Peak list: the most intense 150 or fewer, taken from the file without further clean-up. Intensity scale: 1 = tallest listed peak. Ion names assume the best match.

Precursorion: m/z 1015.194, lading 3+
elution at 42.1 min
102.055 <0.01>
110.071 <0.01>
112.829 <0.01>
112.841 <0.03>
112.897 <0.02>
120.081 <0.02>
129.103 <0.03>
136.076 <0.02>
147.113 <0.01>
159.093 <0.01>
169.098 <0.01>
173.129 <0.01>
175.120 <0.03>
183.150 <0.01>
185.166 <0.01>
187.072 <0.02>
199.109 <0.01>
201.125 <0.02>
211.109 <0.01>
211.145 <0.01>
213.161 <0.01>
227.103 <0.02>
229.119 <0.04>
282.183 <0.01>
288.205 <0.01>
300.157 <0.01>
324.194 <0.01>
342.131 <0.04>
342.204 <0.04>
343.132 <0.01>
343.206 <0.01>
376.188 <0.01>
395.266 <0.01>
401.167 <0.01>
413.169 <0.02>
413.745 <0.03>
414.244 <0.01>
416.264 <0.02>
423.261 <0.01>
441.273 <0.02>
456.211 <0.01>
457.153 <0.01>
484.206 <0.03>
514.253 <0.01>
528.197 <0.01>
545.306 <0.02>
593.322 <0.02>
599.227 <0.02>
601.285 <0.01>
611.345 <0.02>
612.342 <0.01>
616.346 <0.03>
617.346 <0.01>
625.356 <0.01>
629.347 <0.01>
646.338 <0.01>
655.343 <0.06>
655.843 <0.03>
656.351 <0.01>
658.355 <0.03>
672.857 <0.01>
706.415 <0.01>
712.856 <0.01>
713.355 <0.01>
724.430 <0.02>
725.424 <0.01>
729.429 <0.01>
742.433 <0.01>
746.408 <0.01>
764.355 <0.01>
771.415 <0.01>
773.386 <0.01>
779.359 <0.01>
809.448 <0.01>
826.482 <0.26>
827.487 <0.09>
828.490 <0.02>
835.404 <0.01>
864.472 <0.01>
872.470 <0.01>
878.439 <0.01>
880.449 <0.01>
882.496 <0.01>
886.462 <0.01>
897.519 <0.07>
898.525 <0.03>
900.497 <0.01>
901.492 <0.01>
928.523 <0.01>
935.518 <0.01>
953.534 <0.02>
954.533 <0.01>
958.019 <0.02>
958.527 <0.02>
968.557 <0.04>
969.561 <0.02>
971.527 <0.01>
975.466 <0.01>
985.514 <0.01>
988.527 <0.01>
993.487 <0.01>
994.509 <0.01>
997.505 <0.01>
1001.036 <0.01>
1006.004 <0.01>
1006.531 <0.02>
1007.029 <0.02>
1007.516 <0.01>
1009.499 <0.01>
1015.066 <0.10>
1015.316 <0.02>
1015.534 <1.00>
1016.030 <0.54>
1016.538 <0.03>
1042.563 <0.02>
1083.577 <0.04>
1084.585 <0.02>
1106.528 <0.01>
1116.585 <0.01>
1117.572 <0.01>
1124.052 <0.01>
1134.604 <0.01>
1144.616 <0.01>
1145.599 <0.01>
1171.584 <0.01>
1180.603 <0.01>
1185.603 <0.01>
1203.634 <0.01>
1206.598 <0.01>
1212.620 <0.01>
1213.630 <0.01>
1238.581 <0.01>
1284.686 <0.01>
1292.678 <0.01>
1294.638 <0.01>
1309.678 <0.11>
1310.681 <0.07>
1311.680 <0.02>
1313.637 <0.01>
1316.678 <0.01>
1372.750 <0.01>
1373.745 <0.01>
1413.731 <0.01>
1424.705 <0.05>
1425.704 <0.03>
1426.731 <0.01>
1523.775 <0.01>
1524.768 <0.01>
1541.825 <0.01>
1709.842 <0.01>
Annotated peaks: y1 +R 175.120; y2 +I 288.205; y3 +Q 416.264; y4 +E 545.306; y5 +A 616.346; y6 +L 729.429; y7 +P 826.482; y7^2+ 413.745; y8 +A 897.519; y9 +A 968.557; y10 +D 1083.577; y11 +E 1212.620; y12 +P 1309.678; y12^2+ 655.343; y13 +D 1424.705; y13^2+ 712.856; y14 +V 1523.775; y16 +GE 1709.842; b2 +EV 229.119; b3 +I 342.204; b4 +V 441.273; b6 +ST 629.347; b7 +L 742.433; b11 1134.604; y7-17 809.448; y12-18^2+ 646.338; b2-18 211.109; b3-18 324.194; b4-18 423.261; b6-18 611.345; b7-18 724.430; b9-18 882.496; b10-18 953.534; b12-18 1203.634; a1 102.055; a2 201.125; int. AP 169.098; int. PL-28 183.150; int. VI-28 185.166; int. GE 187.072; int. PE-28 199.109; int. PL 211.145; int. VI 213.161; int. PE 227.103; int. APL 282.183; int. LGE 300.157; int. DPE 342.131; int. GEVD 401.167; int. PEDA 413.169; int. PEDAA 484.206; immonium Y 136.076; int. DPE iso1 343.132; b3 iso1 343.206; y7^2+ iso1 414.244; y5 iso1 617.346; y12^2+ iso1 655.843; y13^2+ iso1 713.355; y7 iso1 827.487; y7 iso2 828.490; y8 iso1 898.525; b10-18 iso1 954.533; y9 iso1 969.561; y10 iso1 1084.585; y11 iso1 1213.630; y12 iso1 1310.681; y12 iso2 1311.680; y13 iso1 1425.704; y14 iso1 1524.768
Potential peptides:
- EVIVSTLGTAYSLGEVDPEDAAPLAEQIR	99%
Matched intensity: 40%
From protein: Ferrous iron transport protein B (feoB, Q728N2)
Organism: Nitratidesulfovibrio vulgaris
Precursor neutral mass: 3042.560 Da
Residues whose order the peaks leave open: E1-V2, S5-T6, G8-Y11, S12-L13, G14-E15

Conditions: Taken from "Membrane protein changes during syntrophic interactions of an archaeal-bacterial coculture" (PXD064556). The study covers Nitratidesulfovibrio vulgaris str. Hildenborough and Methanococcus maripaludis S2. Recorded for this sample: material: whole cells; medium: CCMA medium, anaerobic, 37 °C; time: stationary phase. Digestion of the proteins employed trypsin. Fragment spectra were generated by HCD and measured on Orbitrap Exploris 480.